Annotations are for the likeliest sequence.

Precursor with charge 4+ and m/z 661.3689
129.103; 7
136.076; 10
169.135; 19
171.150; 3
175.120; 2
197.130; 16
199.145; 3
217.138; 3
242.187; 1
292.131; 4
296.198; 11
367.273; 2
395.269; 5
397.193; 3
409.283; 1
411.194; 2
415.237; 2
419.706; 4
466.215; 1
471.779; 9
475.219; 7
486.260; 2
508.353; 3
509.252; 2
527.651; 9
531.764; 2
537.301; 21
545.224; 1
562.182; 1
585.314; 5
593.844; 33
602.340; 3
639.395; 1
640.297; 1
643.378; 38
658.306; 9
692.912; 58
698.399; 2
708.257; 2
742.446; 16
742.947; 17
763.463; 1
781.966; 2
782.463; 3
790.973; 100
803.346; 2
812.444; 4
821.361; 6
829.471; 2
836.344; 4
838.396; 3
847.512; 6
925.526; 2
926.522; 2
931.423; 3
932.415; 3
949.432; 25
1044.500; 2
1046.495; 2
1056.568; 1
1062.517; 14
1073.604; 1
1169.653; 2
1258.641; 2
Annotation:
175.120,y_1
602.340,y_5
829.471,y_7
415.237,y_7 2+
471.779,y_8 2+
1073.604,y_9
537.301,y_9 2+
593.844,y_10 2+
643.378,y_11 2+
692.912,y_12 2+
742.446,y_13 2+
790.973,y_14 2+
527.651,y_14 3+
847.512,y_15 2+
242.187,b_2
486.260,b_4
658.306,b_6
411.194,b_7 2+
949.432,b_8
475.219,b_8 2+
1062.517,b_9
531.764,b_9 2+
1258.641,b_11
585.314,y_5-NH3
698.399,y_6-NH3
812.444,y_7-NH3
925.526,y_8-NH3
1056.568,y_9-NH3
1169.653,y_10-NH3
781.966,y_14-H2O 2+
782.463,y_14-NH3 2+
640.297,b_6-H2O
931.423,b_8-H2O
466.215,b_8-H2O 2+
1044.500,b_9-H2O
169.135,int(PV-CO)
171.150,int(VV-CO)
197.130,int(PV)
199.145,int(VV)
292.131,int(YQ)
296.198,int(PVV)
395.269,int(PVVV)
409.283,int(LPVV)
508.353,int(PVVVL)
639.395,int(PVVVLM)
136.076,Imm-Y
742.947,y_13 2+ M+1
926.522,y_8-NH3 M+1
Peptide: LKEDGDYQLPVVVLMLNLPRSSR
Reliability: 98%
Mods: none; Molecular formula: C117H196N32O35S; Theoretical neutral mass: 2641.4262 Da; Share of listed intensity explained: 91%; Bonds covered: 15 of 22; Protein: Mitochondrial intermediate peptidase (MIPEP, Q99797); Position in protein: 457-479; Order not shown by the fragments: L1-K2, E3-D4, G5-D6, N17-L18, P19-S22

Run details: Sample species: Homo sapiens. The digesting enzyme was trypsin. The method of fragmentation was HCD.